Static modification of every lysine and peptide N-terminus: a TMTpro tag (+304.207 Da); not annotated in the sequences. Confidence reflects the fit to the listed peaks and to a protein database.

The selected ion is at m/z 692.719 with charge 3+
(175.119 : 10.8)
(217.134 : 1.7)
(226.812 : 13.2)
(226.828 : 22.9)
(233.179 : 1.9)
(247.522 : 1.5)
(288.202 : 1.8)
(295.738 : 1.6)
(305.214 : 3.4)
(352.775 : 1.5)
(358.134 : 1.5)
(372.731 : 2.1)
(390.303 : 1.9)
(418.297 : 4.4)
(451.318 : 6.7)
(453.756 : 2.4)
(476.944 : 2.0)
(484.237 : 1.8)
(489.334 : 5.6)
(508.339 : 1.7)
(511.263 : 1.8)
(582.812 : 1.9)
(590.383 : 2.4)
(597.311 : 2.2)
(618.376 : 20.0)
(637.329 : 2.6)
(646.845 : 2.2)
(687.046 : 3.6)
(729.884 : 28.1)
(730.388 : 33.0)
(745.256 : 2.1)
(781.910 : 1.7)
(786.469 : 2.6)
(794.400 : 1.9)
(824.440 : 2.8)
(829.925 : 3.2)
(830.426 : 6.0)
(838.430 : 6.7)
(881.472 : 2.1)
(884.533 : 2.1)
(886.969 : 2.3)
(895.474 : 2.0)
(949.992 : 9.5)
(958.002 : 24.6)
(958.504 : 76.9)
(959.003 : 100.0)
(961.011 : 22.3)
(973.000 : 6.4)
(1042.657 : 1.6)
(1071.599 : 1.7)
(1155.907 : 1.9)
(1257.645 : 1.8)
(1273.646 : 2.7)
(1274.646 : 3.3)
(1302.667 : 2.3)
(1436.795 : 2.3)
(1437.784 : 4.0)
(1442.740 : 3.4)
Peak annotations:
- 175.12: y1+
- 288.20: y2+
- 884.53: y7+
- 597.31: y10++
- 729.88: y13++
- 794.40: y14++
- 829.93: y15++
- 418.30: b1+
- 489.33: b2+
- 618.38: b3+
- 786.47: b5+
- 1273.65: y11-NH3+
- 637.33: y11-NH3++
- 1302.67: b10-H2O+
- 390.30: a1+
- 590.38: a3+
- 687.05: prec-NH3+++
- 305.21: tag ion
- 730.39: y13++ 13C
- 830.43: y15++ 13C
- 1274.65: y11-NH3+ 13C
Candidates:
1) LAEPAPTGEQLQNILR with a sodium ion in place of a proton (+21.982 Da) (unlocalised)	strong, 90%
Precursor neutral mass: 2075.135 Da

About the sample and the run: The proteins had been digested by trypsin. The measurements were made on Orbitrap Fusion Lumos.